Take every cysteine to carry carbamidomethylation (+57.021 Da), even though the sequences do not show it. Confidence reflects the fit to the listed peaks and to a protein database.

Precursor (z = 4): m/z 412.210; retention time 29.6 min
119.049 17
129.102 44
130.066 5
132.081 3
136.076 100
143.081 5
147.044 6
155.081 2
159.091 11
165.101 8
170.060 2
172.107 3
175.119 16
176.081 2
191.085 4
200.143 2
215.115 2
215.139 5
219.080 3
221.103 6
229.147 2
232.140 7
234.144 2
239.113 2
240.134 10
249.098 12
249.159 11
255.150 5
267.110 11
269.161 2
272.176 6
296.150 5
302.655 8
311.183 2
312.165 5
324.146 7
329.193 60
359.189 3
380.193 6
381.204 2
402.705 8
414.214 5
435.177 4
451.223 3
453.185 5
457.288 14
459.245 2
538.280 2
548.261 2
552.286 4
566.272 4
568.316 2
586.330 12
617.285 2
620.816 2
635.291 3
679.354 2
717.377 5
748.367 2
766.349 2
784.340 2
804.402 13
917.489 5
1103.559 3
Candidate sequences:
#1 YLEHWLSMEKPGR (99%)
Formula: C75H112N20O20S; Calculated monoisotopic mass: 1644.8082 Da; Share of listed intensity explained: 70%; Precursor neutral mass: 1644.811 Da; Residues whose order the peaks leave open: Y1-E3
Ions assigned:
immonium Y 136.076
int. PG 155.081
immonium W 159.091
y3²⁺ 165.101
y1 175.119
int. SM-CO 191.085
y2-NH3 215.115
int. SM 219.080
y4²⁺ 229.147
y2 232.140
int. EH-CO 239.113
int. EH-H2O 249.098
a2 249.159
int. EH 267.110
int. HW-CO 296.150
y3-H2O 311.183
y3-NH3 312.165
int. HW 324.146
y3 329.193
y6²⁺ 359.189
int. LEH 380.193
y7²⁺ 402.705
y10³⁺ 414.214
int. EHW-H2O 435.177
int. EHW 453.185
y4 457.288
y8²⁺ 459.245
y9²⁺ 552.286
int. LEHW 566.272
y5-H2O 568.316
y5 586.330
y10²⁺ 620.816
y6 717.377
y7 804.402
y8 917.489
y9 1103.559

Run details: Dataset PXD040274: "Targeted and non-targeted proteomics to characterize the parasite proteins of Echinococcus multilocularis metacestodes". The sample material stems from Echinococcus multilocularis. Experimental condition: material: metacestode vesicle tissue; method: nanoLC C18, Q Exactive, data-dependent label-free. Digestion enzyme: trypsin. The fragments were produced by HCD.